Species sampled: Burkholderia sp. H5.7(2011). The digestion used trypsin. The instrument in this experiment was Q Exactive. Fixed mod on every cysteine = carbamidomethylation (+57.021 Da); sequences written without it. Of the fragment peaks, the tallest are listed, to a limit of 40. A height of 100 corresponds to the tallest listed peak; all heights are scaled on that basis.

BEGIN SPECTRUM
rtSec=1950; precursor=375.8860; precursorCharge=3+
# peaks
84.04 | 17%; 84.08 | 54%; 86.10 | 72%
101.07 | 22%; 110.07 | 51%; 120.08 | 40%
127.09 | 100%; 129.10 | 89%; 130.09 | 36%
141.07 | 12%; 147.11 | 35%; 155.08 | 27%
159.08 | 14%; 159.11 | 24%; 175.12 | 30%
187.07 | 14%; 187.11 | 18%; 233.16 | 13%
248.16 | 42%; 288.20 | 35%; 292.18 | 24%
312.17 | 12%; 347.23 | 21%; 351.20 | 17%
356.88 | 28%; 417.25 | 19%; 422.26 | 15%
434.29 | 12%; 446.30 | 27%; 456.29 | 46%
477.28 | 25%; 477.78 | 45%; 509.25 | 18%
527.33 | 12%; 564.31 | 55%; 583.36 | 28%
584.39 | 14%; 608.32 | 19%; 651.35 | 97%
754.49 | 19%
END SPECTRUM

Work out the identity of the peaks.
mz,ion
147.11,y1
248.16,y2
347.23,y3
446.30,y4
583.36,y5
292.18,y5^2
422.26,y7^2
356.88,y9^3
155.08,b2
129.10,y1-H2O
130.09,y1-NH3
477.28,y8-H2O^2
477.78,y8-NH3^2
127.09,a2
84.04,imm(Q-NH3)
84.08,imm(K-NH3)
86.10,imm(L/I)
101.07,imm(Q)
110.07,imm(H)
120.08,imm(F)

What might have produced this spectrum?
  GPQFLHVVTK: confident, 99%